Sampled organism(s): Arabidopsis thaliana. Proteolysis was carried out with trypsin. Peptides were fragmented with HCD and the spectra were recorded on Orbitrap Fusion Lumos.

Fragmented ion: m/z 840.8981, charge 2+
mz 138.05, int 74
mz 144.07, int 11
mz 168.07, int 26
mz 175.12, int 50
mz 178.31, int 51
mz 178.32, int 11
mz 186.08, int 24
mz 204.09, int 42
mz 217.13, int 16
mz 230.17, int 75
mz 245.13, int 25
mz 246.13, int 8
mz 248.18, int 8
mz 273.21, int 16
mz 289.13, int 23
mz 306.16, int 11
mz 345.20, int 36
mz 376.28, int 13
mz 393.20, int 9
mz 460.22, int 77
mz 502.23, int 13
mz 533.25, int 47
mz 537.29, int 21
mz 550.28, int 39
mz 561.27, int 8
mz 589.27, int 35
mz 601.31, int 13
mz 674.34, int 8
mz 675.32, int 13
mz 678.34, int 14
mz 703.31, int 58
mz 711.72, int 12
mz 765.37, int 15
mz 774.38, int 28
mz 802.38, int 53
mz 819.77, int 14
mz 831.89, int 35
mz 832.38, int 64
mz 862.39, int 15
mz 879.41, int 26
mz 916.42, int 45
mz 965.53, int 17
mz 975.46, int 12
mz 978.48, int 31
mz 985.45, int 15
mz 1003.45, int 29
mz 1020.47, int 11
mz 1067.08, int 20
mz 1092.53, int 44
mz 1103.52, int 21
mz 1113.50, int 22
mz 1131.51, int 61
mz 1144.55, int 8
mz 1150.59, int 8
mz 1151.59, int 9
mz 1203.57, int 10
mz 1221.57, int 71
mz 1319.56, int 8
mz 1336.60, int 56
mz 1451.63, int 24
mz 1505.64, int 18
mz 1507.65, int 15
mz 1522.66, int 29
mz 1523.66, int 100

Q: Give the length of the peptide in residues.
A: The peptide is 12 residues long.

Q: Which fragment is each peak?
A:
* 175.12 = y1 +R
* 306.16 = y2 +M
* 550.28 = y4 +PF
* 678.34 = y5 +Q
* 765.37 = y6 +S
* 879.41 = y7 +N
* 978.48 = y8 +V
* 1092.53 = y9 +N
* 1221.57 = y10 +E
* 1336.60 = y11 +D
* 345.20 = b1 +[+229.1629]-D
* 460.22 = b2 +D
* 589.27 = b3 +E
* 703.31 = b4 +N
* 802.38 = b5 +V
* 916.42 = b6 +N
* 1003.45 = b7 +S
* 1131.51 = b8 +Q
* 289.13 = y2-NH3
* 533.25 = y4-NH3
* 862.39 = y7-NH3
* 1203.57 = y10-H2O
* 1319.56 = y11-NH3
* 985.45 = b7-H2O
* 1113.50 = b8-H2O
* 561.27 = a3
* 675.32 = a4
* 774.38 = a5
* 975.46 = a7
* 1103.52 = a8
* 831.89 = p-H2O²⁺
* 832.38 = p-NH3²⁺
* 217.13 = PF-CO internal
* 245.13 = PF internal
* 230.17 = whole tag

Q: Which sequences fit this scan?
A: [+229.1629]-DDENVNSQPFMR [99%]

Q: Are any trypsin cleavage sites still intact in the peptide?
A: Zero missed sites.

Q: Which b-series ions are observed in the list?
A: b1, b2, b3, b4, b5, b6, b7 and b8.

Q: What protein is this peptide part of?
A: Ribulose bisphosphate carboxylase large chain (rbcL, O03042), residues 202 to 213 (not unique: other genes encoding it, 3).